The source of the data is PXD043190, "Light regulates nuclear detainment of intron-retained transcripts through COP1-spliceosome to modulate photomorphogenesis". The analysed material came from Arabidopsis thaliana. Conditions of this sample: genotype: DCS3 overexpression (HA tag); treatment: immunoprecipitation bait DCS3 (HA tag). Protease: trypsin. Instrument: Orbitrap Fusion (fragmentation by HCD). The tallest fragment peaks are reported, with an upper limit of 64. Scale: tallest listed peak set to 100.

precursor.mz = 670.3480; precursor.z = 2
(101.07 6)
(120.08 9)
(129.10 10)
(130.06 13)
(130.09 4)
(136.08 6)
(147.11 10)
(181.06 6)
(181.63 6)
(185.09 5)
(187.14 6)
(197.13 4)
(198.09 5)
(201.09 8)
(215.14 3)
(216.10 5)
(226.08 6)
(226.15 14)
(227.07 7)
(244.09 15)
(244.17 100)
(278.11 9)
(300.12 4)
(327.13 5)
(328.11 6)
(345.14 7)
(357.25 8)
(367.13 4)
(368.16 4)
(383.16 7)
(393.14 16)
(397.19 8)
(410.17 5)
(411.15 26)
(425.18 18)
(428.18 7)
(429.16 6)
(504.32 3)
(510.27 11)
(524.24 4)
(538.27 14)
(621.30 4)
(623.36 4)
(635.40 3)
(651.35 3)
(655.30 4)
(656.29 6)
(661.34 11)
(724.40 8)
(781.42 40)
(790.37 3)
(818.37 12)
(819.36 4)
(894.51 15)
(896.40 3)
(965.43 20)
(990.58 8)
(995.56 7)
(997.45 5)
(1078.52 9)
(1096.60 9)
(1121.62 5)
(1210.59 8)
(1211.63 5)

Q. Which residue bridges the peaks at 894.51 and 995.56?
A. The observed gap, 101.05, agrees with the residue mass of threonine (T), 101.05.

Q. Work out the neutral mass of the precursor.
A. A neutral mass of 1338.681 Da follows from (m/z − 1.00728) × 2.

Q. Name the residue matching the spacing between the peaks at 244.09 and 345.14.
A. The gap equals 101.05 and corresponds to threonine (T), which has a residue mass of 101.05.

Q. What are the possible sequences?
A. QDTTLGGYFIPK, near certain, 99%

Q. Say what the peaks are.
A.
101.07: a1+
120.08: immonium F
129.10: y1-H2O+
130.09: y1-NH3+
136.08: immonium Y
147.11: y1+
187.14: TL-CO internal
197.13: TL-H2O internal
215.14: TL internal
216.10: a2+
226.08: b2-H2O+
226.15: y2-H2O+
227.07: b2-NH3+
244.09: b2+
244.17: y2+
278.11: GGY internal
327.13: b3-H2O+
328.11: b3-NH3+
345.14: b3+
357.25: y3+
368.16: GYF internal
425.18: GGYF internal
428.18: b4-H2O+
429.16: b4-NH3+
504.32: y4+
655.30: b7-H2O+
656.29: b7-NH3+
661.34: precursor-H2O++
724.40: y6+
781.42: y7+
818.37: b8-H2O+
894.51: y8+
965.43: b9-H2O+
995.56: y9+
1078.52: b10-H2O+
1096.60: y10+
1211.63: y11+

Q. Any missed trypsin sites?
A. It has none.

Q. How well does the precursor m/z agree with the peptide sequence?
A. theoretical_mz=670.3483; error=-0.4 ppm.

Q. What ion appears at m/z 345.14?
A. m/z 345.14 is b3+: the first 3 residues (QDT), charge 1+.